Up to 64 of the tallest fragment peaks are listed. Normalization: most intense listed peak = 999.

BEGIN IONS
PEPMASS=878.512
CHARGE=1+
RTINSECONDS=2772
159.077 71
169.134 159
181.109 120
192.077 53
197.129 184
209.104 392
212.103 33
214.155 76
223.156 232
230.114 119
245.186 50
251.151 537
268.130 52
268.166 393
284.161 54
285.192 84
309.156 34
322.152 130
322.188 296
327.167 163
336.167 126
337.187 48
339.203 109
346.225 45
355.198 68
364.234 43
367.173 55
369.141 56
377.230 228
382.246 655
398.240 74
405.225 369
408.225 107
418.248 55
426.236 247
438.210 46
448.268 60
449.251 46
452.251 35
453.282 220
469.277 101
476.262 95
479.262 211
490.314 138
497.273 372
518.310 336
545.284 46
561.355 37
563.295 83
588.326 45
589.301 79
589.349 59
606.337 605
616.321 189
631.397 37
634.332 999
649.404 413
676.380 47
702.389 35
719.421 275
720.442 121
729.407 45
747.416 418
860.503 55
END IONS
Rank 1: SAAPVAHLL
Confidence: confident, 99%
Other possibilities: none found
Modifications: none; Formula: C40H67N11O11; Monoisotopic mass: 877.5022 Da; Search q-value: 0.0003; Protein match: Homeodomain-interacting protein kinase 3 (HIPK3, Q9H422); Residues: 1129-1137; Stretches of unproven order: S1-A2
Assignments:
245.186	y2
382.246	y3
453.282	y4
649.404	y6
720.442	y7
159.077	b2
230.114	b3
327.167	b4
426.236	b5
497.273	b6
634.332	b7
747.416	b8
364.234	y3-H2O
309.156	b4-H2O
408.225	b5-H2O
479.262	b6-H2O
616.321	b7-H2O
729.407	b8-H2O
398.240	a5
469.277	a6
606.337	a7
719.421	a8
860.503	precursor-H2O
169.134	internal PV-CO
181.109	internal AH-CO
197.129	internal PV
209.104	internal AH
223.156	internal HL-CO
251.151	internal HL
268.166	internal APV
322.188	internal AHL
339.203	internal AAPV
405.225	internal PVAH
518.310	internal PVAHL

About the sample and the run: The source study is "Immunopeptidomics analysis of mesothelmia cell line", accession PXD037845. Sampled organism(s): Homo sapiens. The spectra come from peptides that were not subjected to protease digestion. Recorded on Orbitrap Fusion.